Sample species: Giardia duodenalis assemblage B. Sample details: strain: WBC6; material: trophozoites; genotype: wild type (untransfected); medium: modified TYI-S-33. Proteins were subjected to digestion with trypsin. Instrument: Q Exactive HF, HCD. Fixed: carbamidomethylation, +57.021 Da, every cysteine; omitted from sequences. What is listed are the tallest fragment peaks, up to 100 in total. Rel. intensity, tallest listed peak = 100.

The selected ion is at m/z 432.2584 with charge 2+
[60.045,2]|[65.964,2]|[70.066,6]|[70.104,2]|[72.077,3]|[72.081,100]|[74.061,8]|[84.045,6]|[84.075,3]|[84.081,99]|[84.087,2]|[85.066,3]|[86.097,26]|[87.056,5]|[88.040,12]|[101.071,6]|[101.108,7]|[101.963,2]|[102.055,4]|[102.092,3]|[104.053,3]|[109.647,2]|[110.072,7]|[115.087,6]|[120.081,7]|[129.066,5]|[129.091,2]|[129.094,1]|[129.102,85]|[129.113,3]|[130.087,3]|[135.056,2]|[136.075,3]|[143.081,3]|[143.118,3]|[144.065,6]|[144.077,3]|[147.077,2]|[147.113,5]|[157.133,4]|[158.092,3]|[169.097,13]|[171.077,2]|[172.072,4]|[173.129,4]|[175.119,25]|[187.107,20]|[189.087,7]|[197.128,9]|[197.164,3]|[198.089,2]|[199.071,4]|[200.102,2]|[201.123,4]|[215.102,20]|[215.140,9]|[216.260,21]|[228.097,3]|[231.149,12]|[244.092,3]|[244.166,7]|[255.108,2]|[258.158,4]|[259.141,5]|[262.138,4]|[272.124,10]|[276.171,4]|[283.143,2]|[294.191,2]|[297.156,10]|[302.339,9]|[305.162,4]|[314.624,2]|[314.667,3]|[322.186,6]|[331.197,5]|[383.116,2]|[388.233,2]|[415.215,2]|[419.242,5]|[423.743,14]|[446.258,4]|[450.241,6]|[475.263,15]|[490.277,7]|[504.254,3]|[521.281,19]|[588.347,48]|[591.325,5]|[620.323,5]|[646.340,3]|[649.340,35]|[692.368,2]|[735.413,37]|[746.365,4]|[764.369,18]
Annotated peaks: 60.045 is imm. S; 72.081 is imm. V; 84.081 is imm. K-NH3; 86.097 is imm. L/I; 87.056 is imm. N; 101.108 is a1; 120.081 is imm. F; 129.113 is imm. R; 158.092 is y1-NH3; 175.119 is y1; 258.158 is b2-H2O; 259.141 is b2-NH3; 276.171 is b2; 388.233 is y3; 423.743 is p-NH3++; 475.263 is y4; 588.347 is y5; 735.413 is y6
Candidates:
- KFLSNVR (0.99)
Mods: none; Molecular formula: C39H66N12O10; Calculated mass: 862.5025 Da; Precursor neutral mass: 862.502 Da; Order not fixed by the main ion series: N5-V6
Looks chimeric with: VDGAAQFR, 2+, precursor 432.22. Ions: 215.102 is b2; 272.124 is b3; 322.186 is y2; 521.281 is y4; 649.340 is y6; 764.369 is y7